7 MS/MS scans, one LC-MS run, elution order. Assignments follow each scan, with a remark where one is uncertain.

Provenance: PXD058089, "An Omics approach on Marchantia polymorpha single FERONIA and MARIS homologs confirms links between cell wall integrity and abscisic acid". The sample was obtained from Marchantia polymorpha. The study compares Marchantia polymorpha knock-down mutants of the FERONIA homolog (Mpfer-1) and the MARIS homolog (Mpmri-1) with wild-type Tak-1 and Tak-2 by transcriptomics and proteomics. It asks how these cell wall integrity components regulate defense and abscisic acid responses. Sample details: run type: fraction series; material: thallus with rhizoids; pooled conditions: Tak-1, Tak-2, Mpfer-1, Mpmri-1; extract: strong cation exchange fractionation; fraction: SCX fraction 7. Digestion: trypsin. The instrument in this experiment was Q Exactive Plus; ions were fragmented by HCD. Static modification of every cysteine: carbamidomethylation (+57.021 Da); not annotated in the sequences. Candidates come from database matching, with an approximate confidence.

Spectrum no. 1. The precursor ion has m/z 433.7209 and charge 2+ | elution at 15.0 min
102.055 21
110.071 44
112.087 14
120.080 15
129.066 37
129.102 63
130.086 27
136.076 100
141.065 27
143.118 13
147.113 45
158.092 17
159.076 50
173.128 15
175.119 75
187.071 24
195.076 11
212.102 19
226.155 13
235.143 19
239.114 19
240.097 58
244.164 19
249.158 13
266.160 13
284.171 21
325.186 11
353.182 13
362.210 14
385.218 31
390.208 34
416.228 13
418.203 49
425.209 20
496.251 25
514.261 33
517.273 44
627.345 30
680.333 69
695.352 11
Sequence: (pyro)-QQLETHK
Probability correct: 0.90
Chemical formula: C37H59N11O13
Calculated mass: 865.4294 Da
Mass error: -2.5 ppm
Intensity explained: 40%
Bonds covered: 5 of 6
Precursor neutral mass: 865.427 Da
Order not fixed by the main ion series: Q1-Q2
Peaks accounted for: 102.055 (immonium E) | 110.071 (immonium H) | 129.102 (y(1)-H2O) | 130.086 (y(1)-NH3) | 147.113 (y(1)) | 212.102 (a(2)) | 240.097 (b(2)) | 266.160 (y(2)-H2O) | 284.171 (y(2)) | 325.186 (a(3)) | 353.182 (b(3)) | 385.218 (y(3)) | 425.209 (precursor-NH3++) | 496.251 (y(4)-H2O) | 514.261 (y(4)) | 627.345 (y(5))

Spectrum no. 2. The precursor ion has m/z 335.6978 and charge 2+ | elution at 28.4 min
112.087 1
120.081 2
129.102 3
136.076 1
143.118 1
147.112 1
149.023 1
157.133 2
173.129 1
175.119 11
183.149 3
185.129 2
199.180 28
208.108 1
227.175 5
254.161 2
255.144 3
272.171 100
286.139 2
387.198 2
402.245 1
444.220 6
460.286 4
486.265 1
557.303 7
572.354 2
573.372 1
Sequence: LAPGQGK
Probability correct: 0.40
Precursor neutral mass: 669.381 Da
Peaks accounted for: 129.102 (y(1)-H2O) | 147.112 (y(1)) | 157.133 (a(2)) | 185.129 (b(2)) | 486.265 (y(5)) | 557.303 (y(6))

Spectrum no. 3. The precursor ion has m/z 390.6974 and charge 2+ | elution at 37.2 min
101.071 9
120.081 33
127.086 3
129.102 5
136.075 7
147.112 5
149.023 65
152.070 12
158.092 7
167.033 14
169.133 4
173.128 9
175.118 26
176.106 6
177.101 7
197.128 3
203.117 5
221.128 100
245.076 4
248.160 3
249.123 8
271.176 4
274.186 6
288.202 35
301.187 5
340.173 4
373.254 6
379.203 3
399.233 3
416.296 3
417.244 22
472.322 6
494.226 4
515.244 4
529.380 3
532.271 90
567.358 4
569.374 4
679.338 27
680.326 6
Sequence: no peptide assigned
Precursor neutral mass: 779.380 Da

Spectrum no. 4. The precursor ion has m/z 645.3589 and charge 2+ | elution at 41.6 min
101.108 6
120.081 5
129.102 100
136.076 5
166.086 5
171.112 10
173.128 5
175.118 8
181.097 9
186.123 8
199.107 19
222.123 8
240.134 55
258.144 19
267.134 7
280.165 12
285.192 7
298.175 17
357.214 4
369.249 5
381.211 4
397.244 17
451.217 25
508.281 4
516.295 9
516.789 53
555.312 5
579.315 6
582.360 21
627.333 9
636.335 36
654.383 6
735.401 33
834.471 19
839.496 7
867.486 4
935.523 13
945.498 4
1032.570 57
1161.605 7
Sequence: no confident match
Precursor neutral mass: 1288.703 Da

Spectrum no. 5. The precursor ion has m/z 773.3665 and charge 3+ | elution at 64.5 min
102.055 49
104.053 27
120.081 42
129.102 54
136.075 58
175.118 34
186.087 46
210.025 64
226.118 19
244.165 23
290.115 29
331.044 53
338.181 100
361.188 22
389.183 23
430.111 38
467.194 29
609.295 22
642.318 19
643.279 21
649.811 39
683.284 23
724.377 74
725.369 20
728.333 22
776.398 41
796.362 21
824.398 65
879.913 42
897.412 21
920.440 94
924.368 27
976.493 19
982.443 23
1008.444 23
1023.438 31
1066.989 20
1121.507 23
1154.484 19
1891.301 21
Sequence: GQEDLQPDHHQIPVDVGDYR
Probability correct: 0.90
Chemical formula: C99H148N30O35
Calculated mass: 2317.0723 Da
Mass error: +2.3 ppm
Intensity explained: 40%
Bonds covered: 7 of 19
Precursor neutral mass: 2317.078 Da
Order not fixed by the main ion series: G1-Q2, E3-Q6, P7-Q11, P13-D15, V16-D18
Peaks accounted for: 102.055 (immonium E) | 136.075 (immonium Y) | 175.118 (y(1)) | 186.087 (b(2)) | 338.181 (y(2)) | 609.295 (y(5)) | 643.279 (b(11)++) | 824.398 (y(14)++) | 879.913 (y(15)-NH3++) | 920.440 (y(8)) | 982.443 (b(18)-NH3++) | 1066.989 (y(18)++)

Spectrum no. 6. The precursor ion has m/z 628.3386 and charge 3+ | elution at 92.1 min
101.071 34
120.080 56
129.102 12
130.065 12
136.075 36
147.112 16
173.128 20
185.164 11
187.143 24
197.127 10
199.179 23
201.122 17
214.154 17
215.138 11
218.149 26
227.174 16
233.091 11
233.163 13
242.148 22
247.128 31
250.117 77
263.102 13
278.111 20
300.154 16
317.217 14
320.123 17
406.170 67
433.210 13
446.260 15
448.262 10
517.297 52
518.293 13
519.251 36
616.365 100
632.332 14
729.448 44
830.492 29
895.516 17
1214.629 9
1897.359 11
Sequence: none found
Precursor neutral mass: 1881.994 Da

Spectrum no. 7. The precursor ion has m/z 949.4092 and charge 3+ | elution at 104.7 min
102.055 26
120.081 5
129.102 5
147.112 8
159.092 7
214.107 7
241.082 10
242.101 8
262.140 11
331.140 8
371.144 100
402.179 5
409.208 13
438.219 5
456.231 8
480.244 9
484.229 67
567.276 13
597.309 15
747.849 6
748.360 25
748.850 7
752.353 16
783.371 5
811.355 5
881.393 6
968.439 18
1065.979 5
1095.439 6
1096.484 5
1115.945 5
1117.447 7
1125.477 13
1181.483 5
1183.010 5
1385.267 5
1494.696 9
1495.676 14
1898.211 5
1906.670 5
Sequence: not identified
Precursor neutral mass: 2845.206 Da